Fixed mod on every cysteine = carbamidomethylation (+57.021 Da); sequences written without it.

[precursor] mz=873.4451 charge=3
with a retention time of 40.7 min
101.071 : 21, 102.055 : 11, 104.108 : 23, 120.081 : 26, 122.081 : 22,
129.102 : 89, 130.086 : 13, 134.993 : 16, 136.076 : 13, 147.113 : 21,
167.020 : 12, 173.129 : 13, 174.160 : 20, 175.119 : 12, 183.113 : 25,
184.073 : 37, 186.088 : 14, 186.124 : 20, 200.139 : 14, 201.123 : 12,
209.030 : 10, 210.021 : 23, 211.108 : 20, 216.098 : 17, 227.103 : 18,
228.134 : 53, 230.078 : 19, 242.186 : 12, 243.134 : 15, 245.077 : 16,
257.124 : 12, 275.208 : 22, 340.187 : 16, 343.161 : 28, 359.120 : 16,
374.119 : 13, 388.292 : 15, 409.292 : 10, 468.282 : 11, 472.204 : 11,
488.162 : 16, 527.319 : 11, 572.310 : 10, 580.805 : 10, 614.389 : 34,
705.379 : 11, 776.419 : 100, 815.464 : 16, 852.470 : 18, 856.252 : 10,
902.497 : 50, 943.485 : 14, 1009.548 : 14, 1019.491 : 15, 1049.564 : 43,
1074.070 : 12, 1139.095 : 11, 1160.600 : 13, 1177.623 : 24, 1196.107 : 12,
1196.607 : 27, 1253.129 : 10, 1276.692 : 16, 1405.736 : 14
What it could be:
* INDEESQVGKIEVQFSSNPELKK (confidence 0.90)
Formula: C113H184N30O41
Calculated mass: 2617.3235 Da
Error: -3.8 ppm
Intensity explained: 56%
Bonds covered: 16 of 22
Order not fixed by the main ion series: S6-V8, G9-I11, S17-N18, P19-E20
Ion assignments: {"imm Q": 101.071, "imm E": 102.055, "imm F": 120.081, "y1-H2O": 129.102, "y1-NH3": 130.086, "y1": 147.113, "a2": 200.139, "b2-NH3": 211.108, "b2": 228.134, "y2": 275.208, "internal-PEL": 340.187, "b3": 343.161, "internal-NDE": 359.120, "internal-DEE": 374.119, "y3": 388.292, "internal-PELK": 468.282, "b4": 472.204, "internal-NDEE": 488.162, "y10-NH3 2+": 580.805, "y5": 614.389, "y7": 815.464, "y15 2+": 852.470, "y8": 902.497, "y18 2+": 1009.548, "y9": 1049.564, "y19 2+": 1074.070, "y10-NH3": 1160.600, "y10": 1177.623, "y21 2+": 1196.107, "y21 2+ 13C": 1196.607, "y22 2+": 1253.129, "y11": 1276.692, "y12": 1405.736}

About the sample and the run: The sample analysed here came from Macrostomum lignano. The peptides come from proteins digested with trypsin. Fragment spectra were generated by HCD and measured on Q Exactive.